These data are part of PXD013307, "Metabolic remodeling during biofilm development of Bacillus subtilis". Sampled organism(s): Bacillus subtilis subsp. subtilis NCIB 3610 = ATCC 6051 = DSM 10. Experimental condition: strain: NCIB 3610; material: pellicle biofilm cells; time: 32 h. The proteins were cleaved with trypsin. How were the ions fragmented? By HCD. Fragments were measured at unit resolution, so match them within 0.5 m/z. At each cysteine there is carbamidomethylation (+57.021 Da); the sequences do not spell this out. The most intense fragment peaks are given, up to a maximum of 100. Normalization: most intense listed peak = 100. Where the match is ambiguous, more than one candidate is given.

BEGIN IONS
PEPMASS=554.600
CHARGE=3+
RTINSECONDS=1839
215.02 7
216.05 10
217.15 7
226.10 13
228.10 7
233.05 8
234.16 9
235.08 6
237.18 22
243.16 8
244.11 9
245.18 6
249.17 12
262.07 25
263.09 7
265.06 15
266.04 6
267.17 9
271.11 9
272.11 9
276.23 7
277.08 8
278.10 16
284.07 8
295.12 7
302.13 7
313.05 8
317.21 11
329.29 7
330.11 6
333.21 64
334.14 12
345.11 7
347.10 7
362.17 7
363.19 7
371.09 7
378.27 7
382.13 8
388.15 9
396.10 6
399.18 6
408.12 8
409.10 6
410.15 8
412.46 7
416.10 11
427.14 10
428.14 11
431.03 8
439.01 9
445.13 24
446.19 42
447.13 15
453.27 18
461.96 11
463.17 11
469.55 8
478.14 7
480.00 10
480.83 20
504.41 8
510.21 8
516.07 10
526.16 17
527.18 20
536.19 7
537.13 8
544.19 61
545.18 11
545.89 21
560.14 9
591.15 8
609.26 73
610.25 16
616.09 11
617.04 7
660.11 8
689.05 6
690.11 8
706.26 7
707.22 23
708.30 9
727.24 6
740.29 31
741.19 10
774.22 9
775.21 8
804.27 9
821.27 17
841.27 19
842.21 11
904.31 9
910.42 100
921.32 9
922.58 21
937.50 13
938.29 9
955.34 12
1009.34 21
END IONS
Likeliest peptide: KNSDVYNTMYIADK
Assignment confidence: almost certain, 99%
Runners-up: none close
Modifications: none
Calculated monoisotopic mass: 1660.7767 Da
Intensity explained: 43%
Backbone bonds with an ion: 10 of 13
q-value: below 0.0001
Assigned peaks: 609.26 [y5], 333.21 [y3], 544.19 [b5], 446.19 [y4], 740.29 [y6], 262.07 [y2], 445.13 [b4], 707.22 [b6], 527.18 [b9^2+ or b5-NH3], 841.27 [y7], 821.27 [b7], 526.16 [b5-H2O], 610.25 [y5 iso1], 447.13 [y4 iso1], 226.10 [b2-NH3], 955.34 [y8], 545.18 [b5 iso1], 842.21 [y7 iso1], 428.14 [b4-NH3 or y4-H2O], 741.19 [y6 iso1], 427.14 [b4-H2O], 244.11 [y2-H2O], 904.31 [b8-H2O], 708.30 [b6 iso1], 243.16 [b2], 313.05 [b3-NH3], 478.14 [y8^2+], 302.13 [a3]